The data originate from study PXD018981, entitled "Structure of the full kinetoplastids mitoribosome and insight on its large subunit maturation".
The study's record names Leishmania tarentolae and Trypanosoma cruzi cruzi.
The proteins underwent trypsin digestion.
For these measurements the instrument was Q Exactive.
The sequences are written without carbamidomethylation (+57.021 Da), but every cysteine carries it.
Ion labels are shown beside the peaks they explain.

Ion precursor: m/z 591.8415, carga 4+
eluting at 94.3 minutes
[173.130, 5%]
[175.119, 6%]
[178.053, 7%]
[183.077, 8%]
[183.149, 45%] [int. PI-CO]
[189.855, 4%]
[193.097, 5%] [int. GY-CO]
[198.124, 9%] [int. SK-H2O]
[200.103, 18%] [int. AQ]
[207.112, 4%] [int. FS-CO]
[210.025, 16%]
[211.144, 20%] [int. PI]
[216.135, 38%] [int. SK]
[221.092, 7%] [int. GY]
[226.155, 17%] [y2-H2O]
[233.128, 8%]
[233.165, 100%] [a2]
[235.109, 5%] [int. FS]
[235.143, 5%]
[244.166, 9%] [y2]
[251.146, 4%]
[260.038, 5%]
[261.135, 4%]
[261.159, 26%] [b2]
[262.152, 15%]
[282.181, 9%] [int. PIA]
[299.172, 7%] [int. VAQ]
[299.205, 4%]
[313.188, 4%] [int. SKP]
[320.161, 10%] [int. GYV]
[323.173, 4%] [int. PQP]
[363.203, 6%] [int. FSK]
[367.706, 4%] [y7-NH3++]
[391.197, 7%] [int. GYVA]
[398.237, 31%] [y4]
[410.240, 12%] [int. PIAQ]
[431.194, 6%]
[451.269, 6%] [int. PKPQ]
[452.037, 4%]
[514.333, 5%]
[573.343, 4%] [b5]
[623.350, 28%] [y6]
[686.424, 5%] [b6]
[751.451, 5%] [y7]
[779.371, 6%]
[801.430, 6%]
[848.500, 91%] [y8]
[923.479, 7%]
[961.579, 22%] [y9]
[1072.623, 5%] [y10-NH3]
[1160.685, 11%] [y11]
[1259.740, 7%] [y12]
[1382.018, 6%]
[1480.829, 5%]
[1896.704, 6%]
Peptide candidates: {"LFSKPIAQGYVAQLPKPQPGPK": "99%"}
Modified residues: none
Intensity explained: 80%
Backbone bonds with an ion: 11 of 21
Protein: Uncharacterized protein (LtaPh_2207100, A0A640KHK3)
Taxon: Leishmania tarentolae
Order taken from the database: L1-F2, S3-P5, A7-Y10, A12-Q13, P17-Q18, P19-G20, P21-K22